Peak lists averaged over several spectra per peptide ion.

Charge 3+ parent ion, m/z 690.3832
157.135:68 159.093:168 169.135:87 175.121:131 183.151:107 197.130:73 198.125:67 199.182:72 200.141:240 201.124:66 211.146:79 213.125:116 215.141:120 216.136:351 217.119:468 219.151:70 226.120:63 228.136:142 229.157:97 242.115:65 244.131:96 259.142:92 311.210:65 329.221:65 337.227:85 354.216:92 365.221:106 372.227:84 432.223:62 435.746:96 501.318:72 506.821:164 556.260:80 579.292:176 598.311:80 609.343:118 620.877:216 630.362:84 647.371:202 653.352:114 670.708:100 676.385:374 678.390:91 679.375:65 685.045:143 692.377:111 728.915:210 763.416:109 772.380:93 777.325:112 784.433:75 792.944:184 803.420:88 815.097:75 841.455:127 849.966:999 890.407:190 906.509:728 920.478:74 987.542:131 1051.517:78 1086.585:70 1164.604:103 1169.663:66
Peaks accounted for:
175.121 → y1+
372.227 → y7++
501.318 → y5+
506.821 → y9++
598.311 → b10-H2O++
620.877 → y11++
630.362 → y6+
647.371 → y17+++
678.390 → y12++
728.915 → y13++
784.433 → y14-NH3++
792.944 → y14++
849.966 → y15++
906.509 → y16++
Possible identities:
1. [Acetyl]-SKINQTDIDRLIELVGGR | 98%
Elemental formula: C88H153N27O30
Calculated monoisotopic mass: 2068.1277 Da
Intensity explained: 36%
Bonds covered: 12 of 17
Taxon: Escherichia coli

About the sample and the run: The sample is from Escherichia coli. Note that fragmentation was by HCD.